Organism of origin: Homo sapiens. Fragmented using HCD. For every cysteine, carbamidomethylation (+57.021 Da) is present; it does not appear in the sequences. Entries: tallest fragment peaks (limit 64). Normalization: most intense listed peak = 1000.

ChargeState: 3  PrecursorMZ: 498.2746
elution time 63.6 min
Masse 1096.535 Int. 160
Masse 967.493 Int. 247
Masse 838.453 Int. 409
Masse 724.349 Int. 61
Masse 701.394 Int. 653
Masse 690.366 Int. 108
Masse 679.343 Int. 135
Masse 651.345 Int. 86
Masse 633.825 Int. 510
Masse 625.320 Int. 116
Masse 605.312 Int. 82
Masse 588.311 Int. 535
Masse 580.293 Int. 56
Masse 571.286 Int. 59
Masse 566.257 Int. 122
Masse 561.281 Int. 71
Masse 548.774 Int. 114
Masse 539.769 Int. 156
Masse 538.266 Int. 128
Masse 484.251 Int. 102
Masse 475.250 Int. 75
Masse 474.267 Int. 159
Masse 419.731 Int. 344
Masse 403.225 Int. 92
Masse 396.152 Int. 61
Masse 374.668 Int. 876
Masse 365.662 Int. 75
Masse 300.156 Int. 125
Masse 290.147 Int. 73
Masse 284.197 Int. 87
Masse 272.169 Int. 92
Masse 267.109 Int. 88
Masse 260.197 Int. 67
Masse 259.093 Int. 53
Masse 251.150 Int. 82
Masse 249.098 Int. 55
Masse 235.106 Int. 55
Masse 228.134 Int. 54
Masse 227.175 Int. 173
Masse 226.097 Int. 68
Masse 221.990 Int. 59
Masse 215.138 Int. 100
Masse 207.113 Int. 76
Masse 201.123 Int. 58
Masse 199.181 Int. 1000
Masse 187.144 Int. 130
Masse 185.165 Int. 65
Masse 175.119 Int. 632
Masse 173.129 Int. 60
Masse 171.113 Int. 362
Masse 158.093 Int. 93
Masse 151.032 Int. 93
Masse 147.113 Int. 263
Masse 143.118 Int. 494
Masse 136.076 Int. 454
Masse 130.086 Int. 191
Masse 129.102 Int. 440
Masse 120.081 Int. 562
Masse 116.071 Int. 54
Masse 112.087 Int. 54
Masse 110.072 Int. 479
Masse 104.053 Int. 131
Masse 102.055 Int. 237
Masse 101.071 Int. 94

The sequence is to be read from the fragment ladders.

Charge 3+ and m/z 498.2746 put the neutral mass of the precursor at 1491.802 Da.

y ions read from the C-terminal end; the starting point is water plus a proton (19.018):
y1 175.119: +156.101 = R
y2 290.147: +115.028 = D
y3 403.225: +113.078 = L/I
y4 474.267: +71.042 = A
y5 588.311: +114.044 = N
y6 701.394: +113.083 = L/I
y7 838.453: +137.059 = H
y8 967.493: +129.040 = E
y9 1096.535: +129.042 = E
What remains between the final y ion and the whole peptide (MH+)? 396.27 = a stretch that the mass alone does not identify

b ions read from the N-terminal end; the starting point is a proton (1.007):
b2 227.175: +226.168 = a gap consistent with L/I + L/I
b3 284.197: +57.022 = G

The complement of y 1096.535 lies 113.08 from b 284.197: L/I

These singly charged ions give only part of the sequence: [226.168 Da]GLEEHLNALDR. Any L could be I.

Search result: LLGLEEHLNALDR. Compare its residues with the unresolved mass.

226.168: LL, 226.168 by calculation
Peptide mass: 1491.805 Da (calculated).

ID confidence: 99%
Assigned peaks: 175.119 -> y1, 290.147 -> y2, 403.225 -> y3, 474.267 -> y4, 588.311 -> y5, 701.394 -> y6, 838.453 -> y7, 419.731 -> y7^2, 967.493 -> y8, 484.251 -> y8^2, 1096.535 -> y9, 548.774 -> y9^2, 605.312 -> y10^2, 633.825 -> y11^2, 690.366 -> y12^2, 227.175 -> b2, 284.197 -> b3, 158.093 -> y1-NH3, 571.286 -> y5-NH3, 475.250 -> y8-H2O^2, 539.769 -> y9-H2O^2, 651.345 -> b12-NH3^2, 199.181 -> a2, 143.118 -> internal LG-CO, 171.113 -> internal LG, 228.134 -> internal LN, 249.098 -> internal EH-H2O, 251.150 -> internal HL, 259.093 -> internal EE, 267.109 -> internal EH, 300.156 -> internal GLE, 396.152 -> internal EEH, 102.055 -> E immonium, 110.072 -> H immonium, 112.087 -> R-NH3 immonium